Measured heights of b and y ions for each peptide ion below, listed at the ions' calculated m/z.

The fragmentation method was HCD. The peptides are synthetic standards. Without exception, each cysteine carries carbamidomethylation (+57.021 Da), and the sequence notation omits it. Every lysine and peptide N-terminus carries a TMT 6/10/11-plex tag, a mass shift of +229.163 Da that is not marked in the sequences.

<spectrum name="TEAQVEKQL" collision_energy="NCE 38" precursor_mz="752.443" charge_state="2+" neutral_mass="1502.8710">
<moz>659.356 460.260 887.467 622.866 617.418 758.425 686.895 331.218 746.461 531.298 1044.625 845.529 1173.668 973.588 487.298</moz>
<y>100.0 75.0 68.0 63.0 62.0 62.0 57.0 54.0 51.0 45.0 33.0 29.0 21.0 18.0 6.0</y>
<ann>"b4" "b2" "b6" "b7(2+)" "y3" "b5" "b8(2+)" "b1" "y4" "b3" "y7" "y5" "y8" "y6" "y6(2+)"</ann>
</spectrum>

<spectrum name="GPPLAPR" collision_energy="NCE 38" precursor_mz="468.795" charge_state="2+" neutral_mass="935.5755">
<moz>175.119 665.418 594.381 272.172 287.192 384.244 650.398 553.346 343.209 325.703 277.176</moz>
<y>100.0 54.0 52.0 46.0 32.0 20.0 20.0 8.0 7.0 4.0 3.0</y>
<ann>"y1" "b5" "b4" "y2" "b1" "b2" "y6" "y5" "y3" "y6(2+)" "y5(2+)"</ann>
</spectrum>

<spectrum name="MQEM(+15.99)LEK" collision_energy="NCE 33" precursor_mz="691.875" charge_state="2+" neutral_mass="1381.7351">
<moz>376.276 361.211 618.312 489.269 505.318 618.402 1007.474 1022.539 894.480 765.347 765.438 878.431</moz>
<y>100.0 92.0 72.0 52.0 40.0 30.0 12.0 9.0 8.0 7.0 7.0 7.0</y>
<ann>"y1" "b1" "b3" "b2" "y2" "y3" "b6" "y6" "y5" "b4" "y4" "b5"</ann>
</spectrum>

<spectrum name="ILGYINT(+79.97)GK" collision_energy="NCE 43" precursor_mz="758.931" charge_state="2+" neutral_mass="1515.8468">
<moz>343.254 433.297 513.360 456.338 676.423 376.276 789.507 903.550</moz>
<y>100.0 46.0 43.0 29.0 28.0 20.0 7.0 7.0</y>
<ann>"b1" "y2" "b3" "b2" "b4" "y1" "b5" "b6"</ann>
</spectrum>

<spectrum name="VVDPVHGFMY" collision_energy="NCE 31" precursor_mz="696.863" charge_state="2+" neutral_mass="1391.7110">
<moz>467.271 739.455 543.334 540.806 438.761 654.270 640.387 606.326 876.514 850.392 329.239 313.122 428.307 933.536</moz>
<y>100.0 94.0 80.0 54.0 35.0 20.0 18.0 17.0 16.0 10.0 8.0 6.0 6.0 5.0</y>
<ann>"b7(2+)" "b5" "b3" "b8(2+)" "b6(2+)" "y5" "b4" "b9(2+)" "b6" "y7" "b1" "y2" "b2" "b7"</ann>
</spectrum>

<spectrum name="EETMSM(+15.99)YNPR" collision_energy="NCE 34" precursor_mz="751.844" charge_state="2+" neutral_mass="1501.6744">
<moz>720.344 272.172 359.213 488.255 589.303 807.376</moz>
<y>100.0 3.0 3.0 3.0 2.0 2.0</y>
<ann>"b4" "y2" "b1" "b2" "b3" "b5"</ann>
</spectrum>

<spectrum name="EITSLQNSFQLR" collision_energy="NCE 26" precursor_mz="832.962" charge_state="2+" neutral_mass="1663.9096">
<moz>359.213 472.297 1193.627 175.119 1306.711 573.345 1092.580 892.464 901.519 773.461 660.377 1490.805 764.405 1005.548 1377.721 1102.594 1249.663 1015.562 288.203 416.262 563.330</moz>
<y>100.0 81.0 72.0 59.0 53.0 40.0 34.0 33.0 33.0 31.0 27.0 21.0 19.0 19.0 19.0 17.0 16.0 13.0 11.0 9.0 8.0</y>
<ann>"b1" "b2" "y10" "y1" "y11" "b3" "y9" "y7" "b6" "b5" "b4" "b11" "y6" "y8" "b10" "b8" "b9" "b7" "y2" "y3" "y4"</ann>
</spectrum>

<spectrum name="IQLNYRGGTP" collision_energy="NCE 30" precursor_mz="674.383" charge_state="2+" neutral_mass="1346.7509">
<moz>616.851 343.254 509.306 1005.511 116.071 471.313 698.440 584.397 764.369 877.453 566.327 650.326 861.503 217.118 537.817 487.262 1232.695</moz>
<y>100.0 75.0 59.0 50.0 39.0 32.0 23.0 20.0 15.0 15.0 12.0 9.0 9.0 8.0 8.0 4.0 3.0</y>
<ann>"b9(2+)" "b1" "b6(2+)" "y9" "y1" "b2" "b4" "b3" "y7" "y8" "b8(2+)" "y6" "b5" "y2" "b7(2+)" "y5" "b9"</ann>
</spectrum>

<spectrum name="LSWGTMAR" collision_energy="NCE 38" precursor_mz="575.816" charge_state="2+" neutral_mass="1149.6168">
<moz>175.119 774.435 808.377 343.254 430.286 673.387 905.475 976.512 535.266 721.345 616.366 246.156 377.197 478.244</moz>
<y>100.0 50.0 42.0 41.0 25.0 23.0 19.0 15.0 14.0 14.0 12.0 8.0 5.0 3.0</y>
<ann>"y1" "b5" "y7" "b1" "b2" "b4" "b6" "b7" "y5" "y6" "b3" "y2" "y3" "y4"</ann>
</spectrum>